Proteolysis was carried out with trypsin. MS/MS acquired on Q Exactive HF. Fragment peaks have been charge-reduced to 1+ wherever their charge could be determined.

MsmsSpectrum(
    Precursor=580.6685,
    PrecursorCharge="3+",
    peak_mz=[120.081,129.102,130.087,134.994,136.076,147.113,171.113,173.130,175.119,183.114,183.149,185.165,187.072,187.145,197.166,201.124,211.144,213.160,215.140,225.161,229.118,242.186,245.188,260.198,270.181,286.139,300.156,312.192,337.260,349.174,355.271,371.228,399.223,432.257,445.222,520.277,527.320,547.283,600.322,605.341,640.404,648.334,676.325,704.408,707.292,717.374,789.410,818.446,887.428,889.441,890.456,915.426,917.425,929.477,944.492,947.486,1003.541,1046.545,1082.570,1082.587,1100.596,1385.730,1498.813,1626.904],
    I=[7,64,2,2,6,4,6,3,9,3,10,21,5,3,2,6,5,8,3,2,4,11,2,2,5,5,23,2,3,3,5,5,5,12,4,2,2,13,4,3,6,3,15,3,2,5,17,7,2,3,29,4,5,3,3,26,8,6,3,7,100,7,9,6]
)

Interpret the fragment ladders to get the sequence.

Given a precursor m/z of 580.6685 and a charge of 3+, the neutral mass equals 1738.984 Da.

y ladder as read from the C-terminus, with water plus a proton (19.018) as the base:
y1 175.119: +156.101 = R
y3 432.257: +257.138 = a gap consistent with E + K, or R + T
y4 547.283: +115.026 = D
y5 676.325: +129.042 = E
y6 789.410: +113.085 = L/I
y7 890.456: +101.046 = T
y8 1003.541: +113.085 = L/I
y9 1100.596: +97.055 = P
y? 1385.730: +285.134 = a gap consistent with E + R, or V + W
y? 1498.813: +113.083 = L/I
y? 1626.904: +128.091 = K
Going from the last y ion to the whole peptide (MH+): 113.09 = L/I

With a proton (1.007) as the starting point, the b ladder from the N-terminus reads:
b2 242.186: +241.179 = a gap consistent with K + L/I
b3 355.271: +113.085 = L/I
b? 640.404: +285.133 = a gap consistent with E + R, or V + W

Reading, N- to C-terminus: LKL<285.133>PLTLED<257.138>R (unresolved stretches are given as masses). Any L could be I.

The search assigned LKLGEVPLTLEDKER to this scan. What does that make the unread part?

- GEV: calculated 285.132, observed 285.133
- KE: calculated 257.138, observed 257.138
Peptide mass: 1738.983 Da (calculated).

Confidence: almost certain
Fragment annotation:
175.119,y1
432.257,y3
547.283,y4
676.325,y5
789.410,y6
890.456,y7
1003.541,y8
1100.596,y9
1385.730,y12
1498.813,y13
1626.904,y14
242.186,b2
355.271,b3
640.404,b6
1082.587,y9-H2O
225.161,b2-NH3
337.260,b3-H2O
312.192,b6-NH3^2
171.113,LG internal
183.149,PL-CO internal
187.072,GE internal
187.145,LT-CO internal
201.124,EV-CO internal
211.144,PL internal
215.140,LT internal
229.118,EV internal
286.139,GEV internal
300.156,LGE internal
399.223,LGEV internal